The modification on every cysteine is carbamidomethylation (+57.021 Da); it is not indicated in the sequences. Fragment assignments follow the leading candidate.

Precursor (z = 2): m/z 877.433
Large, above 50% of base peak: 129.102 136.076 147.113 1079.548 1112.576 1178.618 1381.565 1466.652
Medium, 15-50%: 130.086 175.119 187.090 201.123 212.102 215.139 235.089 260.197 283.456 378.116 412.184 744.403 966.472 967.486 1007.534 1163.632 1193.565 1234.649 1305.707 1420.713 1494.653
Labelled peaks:
ion	m/z
y_1	147.113
y_2	260.197
y_9	1007.534
y_11	1163.632
y_12	1234.649
y_13	1305.707
b_3	378.116
b_14	1381.565
b_15	1494.653
y_1-H2O	129.102
y_1-NH3	130.086
a_2	235.089
Best candidate: MMDAAAGVEQVAANIIK and a sodium ion in place of a proton (+21.982 Da), position not fixed by the fragments (confidence 40%)
Measured neutral mass: 1752.851 Da

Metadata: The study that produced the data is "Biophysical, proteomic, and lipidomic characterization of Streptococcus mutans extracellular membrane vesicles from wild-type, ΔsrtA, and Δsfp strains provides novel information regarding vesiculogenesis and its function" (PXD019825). Sample origin: Streptococcus mutans serotype C. Sample details: material: cytoplasmic membrane; medium: Terleckyj defined medium; genotype: srtA deletion. Protease for the digest: trypsin. The instrument used was Q Exactive HF.